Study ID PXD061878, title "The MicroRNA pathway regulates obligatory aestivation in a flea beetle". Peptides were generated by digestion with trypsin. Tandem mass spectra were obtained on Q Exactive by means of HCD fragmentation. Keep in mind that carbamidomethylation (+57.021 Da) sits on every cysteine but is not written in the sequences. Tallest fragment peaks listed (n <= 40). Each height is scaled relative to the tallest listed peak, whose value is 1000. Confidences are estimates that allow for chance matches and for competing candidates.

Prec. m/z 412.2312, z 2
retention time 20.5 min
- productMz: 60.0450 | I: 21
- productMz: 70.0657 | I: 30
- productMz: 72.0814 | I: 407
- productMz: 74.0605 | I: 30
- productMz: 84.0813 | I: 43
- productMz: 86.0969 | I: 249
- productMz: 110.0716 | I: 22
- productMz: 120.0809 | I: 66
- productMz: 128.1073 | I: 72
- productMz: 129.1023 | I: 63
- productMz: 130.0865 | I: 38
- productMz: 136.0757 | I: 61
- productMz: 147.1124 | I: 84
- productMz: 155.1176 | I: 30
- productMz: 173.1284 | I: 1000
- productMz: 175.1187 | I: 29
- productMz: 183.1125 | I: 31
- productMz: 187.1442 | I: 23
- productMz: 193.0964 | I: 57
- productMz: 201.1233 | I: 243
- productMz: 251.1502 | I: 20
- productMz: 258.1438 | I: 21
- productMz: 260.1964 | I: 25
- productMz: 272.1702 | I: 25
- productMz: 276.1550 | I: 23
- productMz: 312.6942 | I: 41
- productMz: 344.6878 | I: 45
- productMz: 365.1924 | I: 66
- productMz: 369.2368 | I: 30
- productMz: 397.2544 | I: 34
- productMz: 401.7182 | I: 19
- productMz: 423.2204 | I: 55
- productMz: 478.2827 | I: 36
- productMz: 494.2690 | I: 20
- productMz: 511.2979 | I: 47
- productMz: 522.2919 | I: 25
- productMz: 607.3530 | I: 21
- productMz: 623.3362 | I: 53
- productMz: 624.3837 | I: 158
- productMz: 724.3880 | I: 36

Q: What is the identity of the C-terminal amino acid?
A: K, lysine.

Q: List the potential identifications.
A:
1) VTTVFEK [secure, 99%]

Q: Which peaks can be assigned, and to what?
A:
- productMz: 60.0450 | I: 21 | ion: ?
- productMz: 70.0657 | I: 30 | ion: ?
- productMz: 72.0814 | I: 407 | ion: imm(V)
- productMz: 74.0605 | I: 30 | ion: imm(T)
- productMz: 84.0813 | I: 43 | ion: imm(K-NH3)
- productMz: 86.0969 | I: 249 | ion: ?
- productMz: 110.0716 | I: 22 | ion: ?
- productMz: 120.0809 | I: 66 | ion: imm(F)
- productMz: 128.1073 | I: 72 | ion: ?
- productMz: 129.1023 | I: 63 | ion: y1-H2O
- productMz: 130.0865 | I: 38 | ion: y1-NH3
- productMz: 136.0757 | I: 61 | ion: ?
- productMz: 147.1124 | I: 84 | ion: y1
- productMz: 155.1176 | I: 30 | ion: ?
- productMz: 173.1284 | I: 1000 | ion: a2
- productMz: 175.1187 | I: 29 | ion: ?
- productMz: 183.1125 | I: 31 | ion: b2-H2O
- productMz: 187.1442 | I: 23 | ion: ?
- productMz: 193.0964 | I: 57 | ion: ?
- productMz: 201.1233 | I: 243 | ion: b2
- productMz: 251.1502 | I: 20 | ion: ?
- productMz: 258.1438 | I: 21 | ion: y2-H2O
- productMz: 260.1964 | I: 25 | ion: ?
- productMz: 272.1702 | I: 25 | ion: ?
- productMz: 276.1550 | I: 23 | ion: y2
- productMz: 312.6942 | I: 41 | ion: ?
- productMz: 344.6878 | I: 45 | ion: ?
- productMz: 365.1924 | I: 66 | ion: ?
- productMz: 369.2368 | I: 30 | ion: ?
- productMz: 397.2544 | I: 34 | ion: ?
- productMz: 401.7182 | I: 19 | ion: ?
- productMz: 423.2204 | I: 55 | ion: y3
- productMz: 478.2827 | I: 36 | ion: ?
- productMz: 494.2690 | I: 20 | ion: ?
- productMz: 511.2979 | I: 47 | ion: ?
- productMz: 522.2919 | I: 25 | ion: y4
- productMz: 607.3530 | I: 21 | ion: ?
- productMz: 623.3362 | I: 53 | ion: y5
- productMz: 624.3837 | I: 158 | ion: ?
- productMz: 724.3880 | I: 36 | ion: y6

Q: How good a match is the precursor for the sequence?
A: We calculate m/z 412.2316, so the error is -1.1 ppm.

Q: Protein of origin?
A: Lysosomal Pro-X carboxypeptidase (PSYICH_LOCUS8405, A0A9P0CZA1), residues 208 to 214.